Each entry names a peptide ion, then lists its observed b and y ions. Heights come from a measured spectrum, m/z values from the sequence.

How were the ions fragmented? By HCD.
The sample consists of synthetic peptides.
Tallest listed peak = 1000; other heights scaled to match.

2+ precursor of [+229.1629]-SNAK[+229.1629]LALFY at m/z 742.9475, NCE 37
182.081 20 y1
317.202 50 b1
329.150 50 y2
430.274 190 b4^2
431.245 50 b2
486.816 360 b5^2
502.282 70 b3
522.334 1000 b6^2
578.876 610 b7^2
652.411 190 b8^2
859.540 60 b4
972.624 60 b5
983.613 30 y6
1043.661 50 b6
1054.650 20 y7
1156.745 20 b7
1168.693 20 y8

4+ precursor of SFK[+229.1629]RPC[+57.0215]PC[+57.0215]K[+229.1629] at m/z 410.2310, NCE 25
235.108 40 b2
250.160 20 b4^3
282.511 20 b5^3
296.686 20 b3^2
317.183 250 y3^2
335.855 150 b6^3
368.206 30 b7^3
374.737 240 b4^2
376.276 900 y1
397.199 20 y4^2
423.263 50 b5^2
445.725 40 y5^2
468.605 260 y7^3
503.279 1000 b6^2
517.628 60 y8^3
523.775 60 y6^2
536.306 300 y2
551.805 30 b7^2
633.359 180 y3

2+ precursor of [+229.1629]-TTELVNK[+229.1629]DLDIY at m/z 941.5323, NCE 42
182.081 10 y1
331.218 350 b1
432.266 220 b2
561.308 1000 b3
622.884 30 b7^2
674.392 530 b4
680.398 220 b8^2
736.940 20 b9^2
773.461 220 b5
794.453 150 b10^2
887.504 110 b6
995.561 30 y6
1109.604 30 y7
1208.672 10 y8

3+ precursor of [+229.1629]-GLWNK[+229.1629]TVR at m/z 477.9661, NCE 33
175.119 1000 y1
400.276 200 b2
529.332 600 b5^2
579.855 800 b6^2
629.390 800 b7^2

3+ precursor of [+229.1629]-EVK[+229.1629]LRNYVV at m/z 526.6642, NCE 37
118.086 333 y1
217.155 296 y2
359.213 370 b1
408.273 1000 b3^2
458.281 111 b2
464.815 667 b4^2
542.866 148 b5^2
560.856 222 y7^2
610.390 518 y8^2
681.419 444 b7^2
730.953 148 b8^2
763.446 222 y6

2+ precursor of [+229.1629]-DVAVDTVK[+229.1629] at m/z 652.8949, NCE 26
345.197 360 b1
376.276 330 y1
444.266 270 b2
475.344 70 y2
515.303 250 b3
576.392 1000 y3
614.371 280 b4
691.419 340 y4
729.398 930 b5
790.487 190 y5
830.446 90 b6
861.524 340 y6
929.514 170 b7
960.593 240 y7